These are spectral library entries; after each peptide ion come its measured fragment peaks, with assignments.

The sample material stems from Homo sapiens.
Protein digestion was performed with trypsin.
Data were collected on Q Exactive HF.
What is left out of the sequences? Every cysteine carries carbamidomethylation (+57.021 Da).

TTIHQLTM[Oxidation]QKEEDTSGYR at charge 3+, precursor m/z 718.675
110.071	522	immonium H
129.103	999	?
130.087	130	?
136.076	117	immonium Y
147.113	137	?
175.121	407	y1
183.113	115	?
185.093	89	b2-H2O
201.124	441	?
203.103	172	b2
217.134	94	?
229.119	189	?
240.098	112	?
240.134	85	?
251.150	84	?
266.126	159	?
335.193	92	?
453.248	105	b4
463.253	124	?
473.322	92	?
476.249	138	?
573.308	90	?
576.345	82	?
581.307	117	b5
583.285	294	y5
592.285	90	?
604.803	112	?
605.305	305	?
610.381	126	?
613.618	195	y15^3
628.312	124	?
691.348	92	?
694.396	81	b6
697.347	215	precursor-CH4SO^3
698.313	185	y6
701.362	388	?
707.378	125	?
710.367	385	?
710.860	245	?
712.998	93	precursor-NH3^3
723.464	92	?
755.360	84	y13-CH4SO^2
787.360	100	y13^2
810.387	83	?
810.883	136	?
819.404	97	?
827.354	378	y7
836.423	117	?
842.884	120	y14-NH3^2
851.385	82	y14^2
887.924	150	y15-CH4SO^2
919.923	176	y15^2
937.468	153	?
938.388	90	y8-H2O
952.537	114	?
956.399	569	y8
1047.516	159	?
1051.513	113	?
1081.573	194	?
1084.488	171	y9
1138.546	163	?
1145.607	96	?
1180.647	142	?
1209.591	354	?
Confidence: 99%